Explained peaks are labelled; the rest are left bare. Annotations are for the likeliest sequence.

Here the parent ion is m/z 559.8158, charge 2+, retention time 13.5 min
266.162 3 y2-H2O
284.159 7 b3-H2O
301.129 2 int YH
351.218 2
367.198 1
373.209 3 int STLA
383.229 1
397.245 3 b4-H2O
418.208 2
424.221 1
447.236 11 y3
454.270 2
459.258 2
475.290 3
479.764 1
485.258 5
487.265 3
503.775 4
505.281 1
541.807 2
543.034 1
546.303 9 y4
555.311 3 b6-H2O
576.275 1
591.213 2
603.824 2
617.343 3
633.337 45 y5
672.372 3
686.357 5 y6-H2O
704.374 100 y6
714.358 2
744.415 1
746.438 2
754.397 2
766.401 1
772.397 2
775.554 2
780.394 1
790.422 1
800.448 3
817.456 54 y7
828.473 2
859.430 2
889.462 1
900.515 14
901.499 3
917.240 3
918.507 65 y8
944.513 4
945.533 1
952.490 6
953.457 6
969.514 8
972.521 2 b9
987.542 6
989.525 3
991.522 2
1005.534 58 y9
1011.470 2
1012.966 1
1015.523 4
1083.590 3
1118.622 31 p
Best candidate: ISTLASVYHK
Estimated probability: 0.99
Theoretical neutral mass: 1117.6132 Da | Precursor error: +3.5 ppm | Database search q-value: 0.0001 | Protein match: Beta-adaptin protein C (AM587_10008994, W2P8X7) | Taxon: Phytophthora nicotianae | Precursor neutral mass: 1117.617 Da | Residues the ladder does not order: Y8-H9

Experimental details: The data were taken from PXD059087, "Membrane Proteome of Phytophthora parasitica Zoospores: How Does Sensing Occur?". Sample: Phytophthora nicotianae. The proteins were cleaved with trypsin. What were the spectra measured on? timsTOF Pro.